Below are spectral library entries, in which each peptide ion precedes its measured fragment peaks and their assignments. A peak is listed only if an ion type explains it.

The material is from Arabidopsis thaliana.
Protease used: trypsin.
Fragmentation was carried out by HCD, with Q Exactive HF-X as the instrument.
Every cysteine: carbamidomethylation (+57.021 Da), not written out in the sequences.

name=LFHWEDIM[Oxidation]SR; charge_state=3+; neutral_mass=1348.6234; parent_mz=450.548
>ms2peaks
[102.055 7] = imm(E)
[110.071 43] = imm(H)
[120.081 100] = imm(F)
[158.092 11] = y1-NH3
[159.091 11] = imm(W)
[175.119 38] = y1
[205.097 7] = y3^2
[257.139 11] = int(FH-CO)
[262.150 22] = y2
[285.134 36] = int(FH)
[324.146 11] = int(HW)
[345.186 29] = y3-CH4SO
[398.217 20] = b3
[409.185 32] = y3
[458.270 12] = y4-CH4SO
[471.214 6] = int(FHW)
[568.214 12] = int(HWED)
[573.294 8] = y5-CH4SO
[702.341 6] = y6-CH4SO
[828.365 10] = b6
[952.418 9] = y7
How sure: 0.99